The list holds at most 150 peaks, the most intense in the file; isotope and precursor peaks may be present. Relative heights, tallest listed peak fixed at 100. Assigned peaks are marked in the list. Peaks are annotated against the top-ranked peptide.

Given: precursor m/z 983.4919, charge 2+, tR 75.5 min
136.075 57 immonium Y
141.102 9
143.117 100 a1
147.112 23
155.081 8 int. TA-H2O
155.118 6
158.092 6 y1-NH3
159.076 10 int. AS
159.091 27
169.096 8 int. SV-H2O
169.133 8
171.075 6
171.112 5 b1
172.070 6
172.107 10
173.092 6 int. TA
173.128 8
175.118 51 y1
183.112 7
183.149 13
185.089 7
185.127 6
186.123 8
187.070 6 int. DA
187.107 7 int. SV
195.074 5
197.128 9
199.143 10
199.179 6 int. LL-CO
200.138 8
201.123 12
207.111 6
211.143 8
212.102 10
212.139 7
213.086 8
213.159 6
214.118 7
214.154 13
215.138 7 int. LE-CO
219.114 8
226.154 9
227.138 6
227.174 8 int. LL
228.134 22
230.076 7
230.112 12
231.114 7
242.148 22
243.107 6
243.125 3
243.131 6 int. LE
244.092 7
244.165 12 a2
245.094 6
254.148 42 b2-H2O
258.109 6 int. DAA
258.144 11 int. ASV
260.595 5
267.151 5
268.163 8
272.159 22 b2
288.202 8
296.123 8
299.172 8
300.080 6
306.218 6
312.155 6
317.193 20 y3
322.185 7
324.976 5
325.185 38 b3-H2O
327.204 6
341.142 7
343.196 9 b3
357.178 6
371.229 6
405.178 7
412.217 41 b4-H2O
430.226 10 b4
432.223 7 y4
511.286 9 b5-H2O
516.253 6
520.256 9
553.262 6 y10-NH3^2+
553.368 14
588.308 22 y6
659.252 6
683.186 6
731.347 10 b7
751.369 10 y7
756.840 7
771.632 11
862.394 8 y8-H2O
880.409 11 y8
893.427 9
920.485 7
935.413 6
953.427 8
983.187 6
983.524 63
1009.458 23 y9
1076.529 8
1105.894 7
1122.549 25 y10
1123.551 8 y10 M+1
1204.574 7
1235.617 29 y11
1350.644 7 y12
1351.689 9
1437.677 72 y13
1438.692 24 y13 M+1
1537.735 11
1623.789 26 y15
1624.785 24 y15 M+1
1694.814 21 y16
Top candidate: [Carbamidomethyl]-ITASVSDLLEEYGVDAAR
Posterior probability: 70%
Next best: none of these 30%
Neutral mass: 1964.969 Da

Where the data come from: In terms of species, the sample is from Phaeodactylum tricornutum. Sample conditions: material: cells. The peptides result from digestion with trypsin. Recorded on Q Exactive Plus.